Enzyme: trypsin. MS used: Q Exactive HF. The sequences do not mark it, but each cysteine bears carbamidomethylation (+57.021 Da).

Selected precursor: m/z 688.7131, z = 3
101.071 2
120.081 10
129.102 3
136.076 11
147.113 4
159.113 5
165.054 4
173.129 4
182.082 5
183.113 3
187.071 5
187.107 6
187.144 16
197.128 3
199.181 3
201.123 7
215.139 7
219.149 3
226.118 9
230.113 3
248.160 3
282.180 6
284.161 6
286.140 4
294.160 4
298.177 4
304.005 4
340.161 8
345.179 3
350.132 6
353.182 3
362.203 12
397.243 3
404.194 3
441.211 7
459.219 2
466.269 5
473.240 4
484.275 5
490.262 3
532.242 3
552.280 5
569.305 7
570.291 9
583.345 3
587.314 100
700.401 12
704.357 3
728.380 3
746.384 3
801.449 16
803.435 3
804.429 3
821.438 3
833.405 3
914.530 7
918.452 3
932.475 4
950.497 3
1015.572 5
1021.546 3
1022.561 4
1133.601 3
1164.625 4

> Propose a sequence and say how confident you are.
VSLSTLYGEVTLTIPQNTK
Est. probability: 99%

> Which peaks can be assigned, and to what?
101.071: Q immonium, 129.102: y1-H2O, 136.076: Y immonium, 147.113: y1, 159.113: a2, 173.129: int SL-CO, 183.113: int SL-H2O, 187.071: int GE, 187.107: b2, 187.144: int TL-CO, 197.128: int TL-H2O, 201.123: int SL, 215.139: int TL, 226.118: int PQ, 248.160: y2, 282.180: b3-H2O, 286.140: int GEV, 294.160: y5²⁺, 340.161: int PQN, 345.179: y3-NH3, 350.132: int YGE, 362.203: y3, 441.211: int PQNT, 473.240: y4-NH3, 490.262: y4, 569.305: y5-H2O, 570.291: y5-NH3, 583.345: b6-H2O, 587.314: y5, 700.401: y6, 801.449: y7, 803.435: b8-H2O, 821.438: b8, 914.530: y8, 932.475: b9-H2O, 1015.572: y9